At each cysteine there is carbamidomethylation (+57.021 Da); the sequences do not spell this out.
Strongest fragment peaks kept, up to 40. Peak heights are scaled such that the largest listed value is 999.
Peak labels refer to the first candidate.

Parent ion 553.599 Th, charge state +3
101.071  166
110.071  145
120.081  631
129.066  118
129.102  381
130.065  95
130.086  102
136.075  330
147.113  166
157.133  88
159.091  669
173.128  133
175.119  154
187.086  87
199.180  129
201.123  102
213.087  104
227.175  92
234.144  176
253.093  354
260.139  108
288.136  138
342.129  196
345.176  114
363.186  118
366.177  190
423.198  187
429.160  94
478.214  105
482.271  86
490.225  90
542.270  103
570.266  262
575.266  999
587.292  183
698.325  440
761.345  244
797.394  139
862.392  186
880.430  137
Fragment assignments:
147.113  y1
234.144  y2
363.186  y3
478.214  y4
575.266  y5
288.136  y5 2+
761.345  y6
862.392  y7
253.093  b2
366.177  b3
423.198  b4
570.266  b5
698.325  b6
797.394  b7
129.102  y1-H2O
130.086  y1-NH3
345.176  y3-H2O
880.430  b8-H2O
542.270  a5
173.128  int(VT-CO)
201.123  int(VT)
213.087  int(PD)
342.129  int(PDE)
429.160  int(PDES)
101.071  immonium Q
110.071  immonium H
120.081  immonium F
159.091  immonium W
First choice: DHLGFQVTWPDESK (firm)
Mods: none
Elemental formula: C75H107N19O24
Intensity explained: 81%
Backbone bonds with an ion: 12 of 13
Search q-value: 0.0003
Protein's organism: Homo sapiens
Neutral mass: 1657.775 Da
Residues whose order the peaks leave open: D1-H2

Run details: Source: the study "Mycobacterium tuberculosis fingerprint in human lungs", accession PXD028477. The study's record names Homo sapiens and Mycobacterium tuberculosis H37Rv. Recorded for this sample: material: exhaled breath condensate; extract: total protein, trypsin digest. The protease here was trypsin. Acquisition instrument: Q Exactive HF-X.